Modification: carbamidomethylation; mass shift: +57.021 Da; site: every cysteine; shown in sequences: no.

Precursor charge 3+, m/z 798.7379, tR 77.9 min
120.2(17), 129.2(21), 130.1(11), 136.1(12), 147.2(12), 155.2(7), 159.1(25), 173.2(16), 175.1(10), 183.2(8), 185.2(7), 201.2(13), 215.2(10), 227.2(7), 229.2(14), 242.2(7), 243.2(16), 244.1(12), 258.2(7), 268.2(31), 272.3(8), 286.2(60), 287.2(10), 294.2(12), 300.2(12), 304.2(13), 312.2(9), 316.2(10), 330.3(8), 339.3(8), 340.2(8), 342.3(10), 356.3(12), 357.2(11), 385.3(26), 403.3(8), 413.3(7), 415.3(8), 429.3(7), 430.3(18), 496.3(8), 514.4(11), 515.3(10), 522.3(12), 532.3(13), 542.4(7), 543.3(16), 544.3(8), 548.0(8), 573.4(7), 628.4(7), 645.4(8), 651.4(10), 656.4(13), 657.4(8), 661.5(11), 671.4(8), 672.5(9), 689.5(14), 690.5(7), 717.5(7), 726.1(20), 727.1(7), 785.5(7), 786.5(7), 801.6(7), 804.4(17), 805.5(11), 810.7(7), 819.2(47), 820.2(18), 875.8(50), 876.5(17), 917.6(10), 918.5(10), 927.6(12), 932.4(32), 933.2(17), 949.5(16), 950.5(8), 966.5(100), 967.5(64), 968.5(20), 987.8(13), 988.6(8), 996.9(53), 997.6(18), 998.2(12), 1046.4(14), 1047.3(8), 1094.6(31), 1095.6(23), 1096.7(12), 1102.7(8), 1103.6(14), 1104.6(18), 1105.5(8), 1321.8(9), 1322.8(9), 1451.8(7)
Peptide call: DSTVEILWENIKPAFENNFK
Conf.: almost certain, 99%
Other contenders: none found
Modifications: none
Molecular formula: C110H164N26O34
Calculated mass: 2393.1903 Da
Precursor mass error: +0.6 ppm
Cleavages seen: 13 of 19
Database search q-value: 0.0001
Measured neutral mass: 2393.192 Da
Order taken from the database: D1-T3, N10-I11, P13-F15
What each peak is: 147.2 y1; 294.2 y2; 522.3 y4; 651.4 y5; 966.5 y8; 1094.6 y9; 548.0 y9(2+); 1321.8 y11; 661.5 y11(2+); 726.1 y12(2+); 819.2 y13(2+); 875.8 y14(2+); 932.4 y15(2+); 996.9 y16(2+); 1046.4 y17(2+); 304.2 b3; 532.3 b5; 645.4 b6; 949.5 y8-17; 185.2 b2-18; 286.2 b3-18; 385.3 b4-18; 175.1 a2; 120.2 imm. F; 159.1 imm. W; 950.5 y8-17 isotope; 967.5 y8 isotope; 1095.6 y9 isotope; 1322.8 y11 isotope

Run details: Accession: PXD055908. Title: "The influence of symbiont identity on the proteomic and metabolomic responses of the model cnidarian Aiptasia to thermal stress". Sample species: Exaiptasia diaphana. Sample conditions: material: host tissue fraction (symbionts removed). Digestion: trypsin. Measured on Orbitrap Fusion Lumos (HCD). Fragment m/z values are accurate only to about 0.5.